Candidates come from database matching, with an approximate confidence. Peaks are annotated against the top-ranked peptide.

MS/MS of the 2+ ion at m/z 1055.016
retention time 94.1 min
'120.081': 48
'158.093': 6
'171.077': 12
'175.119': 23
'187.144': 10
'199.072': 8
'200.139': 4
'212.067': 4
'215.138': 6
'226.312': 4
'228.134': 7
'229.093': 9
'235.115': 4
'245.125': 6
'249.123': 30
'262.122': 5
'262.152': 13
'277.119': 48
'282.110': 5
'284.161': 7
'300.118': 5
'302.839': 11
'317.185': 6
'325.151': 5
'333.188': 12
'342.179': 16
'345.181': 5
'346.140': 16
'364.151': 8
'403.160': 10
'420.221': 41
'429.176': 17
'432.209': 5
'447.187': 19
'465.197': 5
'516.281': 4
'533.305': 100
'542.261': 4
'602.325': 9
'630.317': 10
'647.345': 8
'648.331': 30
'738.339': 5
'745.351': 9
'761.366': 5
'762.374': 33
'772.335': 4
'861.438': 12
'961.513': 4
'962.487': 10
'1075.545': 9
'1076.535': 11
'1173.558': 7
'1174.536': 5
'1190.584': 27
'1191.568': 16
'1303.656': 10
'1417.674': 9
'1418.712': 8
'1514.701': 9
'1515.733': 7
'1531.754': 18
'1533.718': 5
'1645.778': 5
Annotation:
175.119 y1
262.152 y2
333.188 y3
420.221 y4
533.305 y5
648.331 y6
762.374 y7
861.438 y8
962.487 y9
1076.535 y10
1190.584 y11
1303.656 y12
1531.754 y14
277.119 b2
364.151 b3
465.197 b4
158.093 y1-NH3
245.125 y2-NH3
516.281 y5-NH3
630.317 y6-H2O
745.351 y7-NH3
1173.558 y11-NH3
346.140 b3-H2O
447.187 b4-H2O
249.123 a2
187.144 int. TI-CO
200.139 int. IN-CO
215.138 int. TI
228.134 int. IN
229.093 int. NN
342.179 int. INN
120.081 imm. F
Peptide candidates:
#1 FESTINNLNNTVNN[Deamidated]LSASR (prob. 0.80)
#2 FESTINNLNNTVN[Deamidated]NLSASR (prob. 0.15)
The site of the modification is ambiguous.

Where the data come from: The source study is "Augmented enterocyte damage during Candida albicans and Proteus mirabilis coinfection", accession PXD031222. The study covers Candida albicans and Proteus mirabilis HI4320. Conditions of this sample: strain: HI4320; medium: KBM cell culture medium; treatment: none (unconditioned medium); time: 5 h. The digest was prepared with trypsin. What were the spectra measured on? Q Exactive HF.